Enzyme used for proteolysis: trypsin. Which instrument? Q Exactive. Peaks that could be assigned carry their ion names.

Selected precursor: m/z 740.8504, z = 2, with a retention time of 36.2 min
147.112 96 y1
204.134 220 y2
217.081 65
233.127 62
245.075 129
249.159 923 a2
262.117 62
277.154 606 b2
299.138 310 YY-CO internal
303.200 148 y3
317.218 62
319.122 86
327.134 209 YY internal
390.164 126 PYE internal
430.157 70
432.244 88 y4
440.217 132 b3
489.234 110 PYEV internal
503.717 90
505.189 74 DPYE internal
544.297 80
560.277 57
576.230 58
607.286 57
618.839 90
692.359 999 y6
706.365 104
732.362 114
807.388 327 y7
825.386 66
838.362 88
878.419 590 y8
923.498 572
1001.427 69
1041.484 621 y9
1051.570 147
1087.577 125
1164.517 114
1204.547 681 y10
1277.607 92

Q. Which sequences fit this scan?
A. LYYYADPYEVGK
Confidence: 99%
Not ruled out: none

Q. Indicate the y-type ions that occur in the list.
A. y1, y2, y3, y4, y6, y7, y8, y9 and y10.

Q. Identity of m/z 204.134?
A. The peak at m/z 204.134 is assigned to y2, which represents the last 2 residues (GK), charge 1+.

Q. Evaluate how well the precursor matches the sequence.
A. Error in ppm: -4.0 (calculated m/z 740.8534).

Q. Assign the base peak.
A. The peak at m/z 692.359 belongs to y6, i.e. the last 6 residues (PYEVGK), charge 1+.